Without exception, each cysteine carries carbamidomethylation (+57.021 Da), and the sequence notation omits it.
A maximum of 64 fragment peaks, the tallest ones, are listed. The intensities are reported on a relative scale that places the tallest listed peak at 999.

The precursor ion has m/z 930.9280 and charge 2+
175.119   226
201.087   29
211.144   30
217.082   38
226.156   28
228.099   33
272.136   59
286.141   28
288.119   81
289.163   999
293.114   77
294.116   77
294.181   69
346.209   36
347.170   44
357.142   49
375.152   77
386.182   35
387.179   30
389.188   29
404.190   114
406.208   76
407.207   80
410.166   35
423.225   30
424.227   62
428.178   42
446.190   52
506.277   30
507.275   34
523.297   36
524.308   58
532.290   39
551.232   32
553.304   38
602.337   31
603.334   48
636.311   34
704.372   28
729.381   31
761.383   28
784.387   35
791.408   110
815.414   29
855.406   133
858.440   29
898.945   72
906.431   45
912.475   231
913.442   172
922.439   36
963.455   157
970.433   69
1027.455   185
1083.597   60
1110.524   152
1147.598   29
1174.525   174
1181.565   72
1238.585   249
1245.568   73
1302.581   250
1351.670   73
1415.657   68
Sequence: ASSEALGAFGN(deam)GSM(ox)FIER
Confidence: firm
Other possibilities: none
Formula: C79H121N21O29S | Precursor error: +2.9 ppm | Bonds covered: 9 of 17 | Measured neutral mass: 1859.841 Da
Identified fragments:
m/z 175.119: y1
m/z 228.099: b3-H2O
m/z 288.119: int(SEA)
m/z 357.142: b4-H2O
m/z 375.152: b4
m/z 428.178: b5-H2O
m/z 446.190: b5
m/z 791.408: y7-CH4SO
m/z 855.406: y7
m/z 906.431: y8-CH4SO
m/z 963.455: y9-CH4SO
m/z 970.433: y8
m/z 1027.455: y9
m/z 1110.524: y10-CH4SO
m/z 1174.525: y10
m/z 1181.565: y11-CH4SO
m/z 1238.585: y12-CH4SO
m/z 1245.568: y11
m/z 1302.581: y12
m/z 1351.670: y13-CH4SO
m/z 1415.657: y13

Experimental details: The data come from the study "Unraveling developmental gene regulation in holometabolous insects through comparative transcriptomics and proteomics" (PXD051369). The sample material stems from Bombyx mori. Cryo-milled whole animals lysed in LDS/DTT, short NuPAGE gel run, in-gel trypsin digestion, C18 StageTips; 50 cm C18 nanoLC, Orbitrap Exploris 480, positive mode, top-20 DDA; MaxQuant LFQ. The sample: material: whole animal; time: pupa, day 3 post-pupation; stage: pupa. Protease for the digest: trypsin. MS instrument: Orbitrap Exploris 480 | fragmentation: HCD.